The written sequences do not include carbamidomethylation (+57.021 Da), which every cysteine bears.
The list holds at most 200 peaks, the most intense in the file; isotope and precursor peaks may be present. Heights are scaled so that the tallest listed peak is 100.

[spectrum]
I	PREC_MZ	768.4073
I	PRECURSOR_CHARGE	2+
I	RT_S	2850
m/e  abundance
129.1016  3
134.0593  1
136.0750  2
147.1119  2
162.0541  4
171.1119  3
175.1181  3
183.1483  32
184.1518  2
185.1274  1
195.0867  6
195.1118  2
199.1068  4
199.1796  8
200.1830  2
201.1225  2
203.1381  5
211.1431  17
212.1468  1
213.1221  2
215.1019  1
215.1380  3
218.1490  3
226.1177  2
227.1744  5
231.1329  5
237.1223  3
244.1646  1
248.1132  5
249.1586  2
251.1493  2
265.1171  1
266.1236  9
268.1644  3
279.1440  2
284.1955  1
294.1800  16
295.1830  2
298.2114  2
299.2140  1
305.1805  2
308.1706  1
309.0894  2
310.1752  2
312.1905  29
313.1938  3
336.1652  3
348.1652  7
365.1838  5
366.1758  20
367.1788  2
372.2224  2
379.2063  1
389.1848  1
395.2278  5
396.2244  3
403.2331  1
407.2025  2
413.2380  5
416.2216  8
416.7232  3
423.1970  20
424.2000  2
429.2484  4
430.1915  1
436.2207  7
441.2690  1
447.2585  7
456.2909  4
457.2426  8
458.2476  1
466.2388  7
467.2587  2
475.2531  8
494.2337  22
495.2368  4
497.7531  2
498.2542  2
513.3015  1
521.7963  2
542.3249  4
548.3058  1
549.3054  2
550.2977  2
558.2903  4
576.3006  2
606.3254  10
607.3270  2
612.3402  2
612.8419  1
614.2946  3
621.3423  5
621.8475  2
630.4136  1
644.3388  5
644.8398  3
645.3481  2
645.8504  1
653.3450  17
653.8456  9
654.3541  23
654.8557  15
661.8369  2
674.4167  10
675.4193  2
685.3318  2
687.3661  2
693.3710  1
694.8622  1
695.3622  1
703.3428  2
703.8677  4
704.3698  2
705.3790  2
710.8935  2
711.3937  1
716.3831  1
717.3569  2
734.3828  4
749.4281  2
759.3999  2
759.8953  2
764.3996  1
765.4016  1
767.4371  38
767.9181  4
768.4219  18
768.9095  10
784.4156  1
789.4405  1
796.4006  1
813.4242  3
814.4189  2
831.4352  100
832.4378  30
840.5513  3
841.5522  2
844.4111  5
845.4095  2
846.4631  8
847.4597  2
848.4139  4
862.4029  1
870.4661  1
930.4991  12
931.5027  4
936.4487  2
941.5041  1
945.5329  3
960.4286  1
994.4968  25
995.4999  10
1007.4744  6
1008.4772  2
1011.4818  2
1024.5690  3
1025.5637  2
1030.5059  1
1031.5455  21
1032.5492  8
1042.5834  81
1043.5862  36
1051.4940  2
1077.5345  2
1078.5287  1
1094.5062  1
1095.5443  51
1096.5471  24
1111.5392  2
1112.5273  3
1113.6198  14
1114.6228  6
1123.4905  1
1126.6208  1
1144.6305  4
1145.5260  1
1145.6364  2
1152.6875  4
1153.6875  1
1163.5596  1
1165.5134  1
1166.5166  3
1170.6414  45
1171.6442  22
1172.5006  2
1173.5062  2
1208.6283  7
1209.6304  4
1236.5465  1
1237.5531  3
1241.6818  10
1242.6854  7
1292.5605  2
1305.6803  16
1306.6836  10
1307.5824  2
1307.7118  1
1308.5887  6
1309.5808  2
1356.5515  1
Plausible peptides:
1) DIHGAPVGDTLTLAR, confident
Monoisotopic mass: 1534.8104 Da | Intensity explained: 31%
Fragment assignments: y(1) (175.1181) | a(2) (201.1225) | internal GAP (226.1177) | internal HGA (266.1236) | internal APV (268.1644) | internal IHG (308.1706) | b(3)-H2O (348.1652) | b(8)-H2O(2+) (365.1838) | b(3) (366.1758) | b(3) isotope (367.1788) | internal IHGA (379.2063) | y(7)(2+) (395.2278) | b(4) (423.1970) | b(4) isotope (424.2000) | a(5) (466.2388) | b(5) (494.2337) | b(5) isotope (495.2368) | y(10)(2+) (521.7963) | y(11)-H2O(2+) (548.3058) | y(13)(2+) (654.3541) | y(13)(2+) isotope (654.8557) | y(6) (674.4167) | y(6) isotope (675.4193) | y(14)(2+) (710.8935) | y(14)(2+) isotope (711.3937) | p-H2O(2+) (759.3999) | p-H2O(2+) isotope (759.8953) | y(7) (789.4405) | y(8) (846.4631) | y(8) isotope (847.4597) | b(9) (862.4029) | y(9) (945.5329) | y(10)-H2O (1024.5690) | y(10)-H2O isotope (1025.5637) | y(10) (1042.5834) | y(10) isotope (1043.5862) | y(11) (1113.6198) | y(11) isotope (1114.6228) | y(12) (1170.6414) | y(12) isotope (1171.6442) | y(13) (1307.7118)

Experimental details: Peptides were produced with trypsin as the protease. Fragmentation by HCD; spectra measured on Orbitrap Fusion Lumos.